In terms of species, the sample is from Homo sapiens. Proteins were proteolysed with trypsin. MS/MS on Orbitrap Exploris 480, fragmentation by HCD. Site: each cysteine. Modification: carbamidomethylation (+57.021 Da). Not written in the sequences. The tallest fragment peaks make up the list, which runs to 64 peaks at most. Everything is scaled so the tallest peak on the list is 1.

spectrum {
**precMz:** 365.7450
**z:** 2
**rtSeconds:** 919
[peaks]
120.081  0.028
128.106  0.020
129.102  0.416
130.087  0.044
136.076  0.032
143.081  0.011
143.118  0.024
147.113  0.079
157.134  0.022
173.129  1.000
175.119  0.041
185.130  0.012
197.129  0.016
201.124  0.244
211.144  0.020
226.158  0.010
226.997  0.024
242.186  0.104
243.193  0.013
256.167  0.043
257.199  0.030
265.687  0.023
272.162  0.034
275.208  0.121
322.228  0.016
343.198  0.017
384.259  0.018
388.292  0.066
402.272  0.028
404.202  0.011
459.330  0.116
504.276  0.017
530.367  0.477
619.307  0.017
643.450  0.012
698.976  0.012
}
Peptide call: SLAALKK (almost certain)
PTMs: none
Monoisotopic mass: 729.4749 Da
Mass error: +0.8 ppm
Explained intensity: 90%
Bond coverage: 6 of 6
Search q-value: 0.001
Observed mass: 729.475 Da
Peptide ends: one end was not made by the enzyme
Order not shown by the fragments: none
Fragment matches: y1 147.11; y2 275.21; y3 388.29; y4 459.33; y5 530.37; y5(2+) 265.69; y6 643.45; y6(2+) 322.23; b2 201.12; b3 272.16; b4 343.20; y1-18 129.10; y1-17 130.09; y2-18 257.20; a2 173.13; AA internal 143.08; LA-28 internal 157.13; LA internal 185.13; LK internal 242.19; LAA internal 256.17; AALK internal 384.26